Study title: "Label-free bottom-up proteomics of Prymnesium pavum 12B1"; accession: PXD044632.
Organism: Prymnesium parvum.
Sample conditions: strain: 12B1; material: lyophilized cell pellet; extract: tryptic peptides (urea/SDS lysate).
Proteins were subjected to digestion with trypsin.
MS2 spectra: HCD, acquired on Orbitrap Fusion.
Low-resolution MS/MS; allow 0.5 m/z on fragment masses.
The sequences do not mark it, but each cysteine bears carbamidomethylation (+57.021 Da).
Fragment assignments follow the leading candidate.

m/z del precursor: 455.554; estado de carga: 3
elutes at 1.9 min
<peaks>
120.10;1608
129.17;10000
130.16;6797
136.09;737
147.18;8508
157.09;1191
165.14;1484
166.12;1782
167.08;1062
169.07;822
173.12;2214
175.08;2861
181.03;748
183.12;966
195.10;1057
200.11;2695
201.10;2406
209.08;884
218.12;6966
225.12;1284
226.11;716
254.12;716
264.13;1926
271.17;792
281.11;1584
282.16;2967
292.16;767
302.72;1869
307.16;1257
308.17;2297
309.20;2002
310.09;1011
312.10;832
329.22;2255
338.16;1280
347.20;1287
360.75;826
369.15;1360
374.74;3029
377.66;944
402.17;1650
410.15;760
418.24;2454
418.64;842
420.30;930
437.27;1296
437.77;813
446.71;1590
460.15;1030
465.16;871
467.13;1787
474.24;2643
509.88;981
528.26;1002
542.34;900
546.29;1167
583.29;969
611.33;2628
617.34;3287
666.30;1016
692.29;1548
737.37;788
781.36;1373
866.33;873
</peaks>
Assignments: y1-H2O at 129.17, Y immonium at 136.09, y1 at 147.18, y2-H2O at 200.11, y2 at 218.12, a2 at 225.12, a3 at 282.16, b3-H2O at 292.16, y3-H2O at 329.22, y3 at 347.20, a4 at 410.15, b4-H2O at 420.30, y4 at 460.15
Peptide candidates: {"DHGKTYDSIEAK selected as M+1": "80%", "GVMLESMEAELR": "15%"}
The fragments do not clearly separate these candidates.
Observed mass: 1363.640 Da (M+1 peak)